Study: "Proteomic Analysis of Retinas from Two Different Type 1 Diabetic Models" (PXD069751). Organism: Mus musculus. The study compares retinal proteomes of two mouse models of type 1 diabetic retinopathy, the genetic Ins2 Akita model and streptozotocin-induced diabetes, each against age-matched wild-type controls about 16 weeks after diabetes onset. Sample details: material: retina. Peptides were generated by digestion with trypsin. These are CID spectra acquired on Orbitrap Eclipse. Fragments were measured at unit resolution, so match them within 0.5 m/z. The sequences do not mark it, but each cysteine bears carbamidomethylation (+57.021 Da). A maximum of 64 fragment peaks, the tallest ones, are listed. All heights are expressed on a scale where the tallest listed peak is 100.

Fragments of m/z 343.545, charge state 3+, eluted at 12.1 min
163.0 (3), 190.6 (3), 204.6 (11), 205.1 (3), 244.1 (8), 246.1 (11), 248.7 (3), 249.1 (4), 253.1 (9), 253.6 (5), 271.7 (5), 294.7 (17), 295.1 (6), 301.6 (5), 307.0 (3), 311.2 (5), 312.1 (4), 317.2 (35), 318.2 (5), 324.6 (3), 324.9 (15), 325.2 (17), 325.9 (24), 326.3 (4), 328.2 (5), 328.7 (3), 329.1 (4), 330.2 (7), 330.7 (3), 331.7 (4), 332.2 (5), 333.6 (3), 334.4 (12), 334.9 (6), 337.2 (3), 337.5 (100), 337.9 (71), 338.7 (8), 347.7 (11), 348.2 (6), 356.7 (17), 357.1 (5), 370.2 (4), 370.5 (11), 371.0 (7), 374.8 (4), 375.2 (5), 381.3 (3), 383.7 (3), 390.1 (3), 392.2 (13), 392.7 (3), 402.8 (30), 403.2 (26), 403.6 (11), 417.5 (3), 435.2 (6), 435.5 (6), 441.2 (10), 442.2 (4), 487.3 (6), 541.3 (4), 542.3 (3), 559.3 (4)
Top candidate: KQREAVLGK (confidence 45%)
Peak labels: y3 at 317.2; p-H2O+++ at 337.5; b6-H2O++ at 347.7; b6++ at 356.7; y5 at 487.3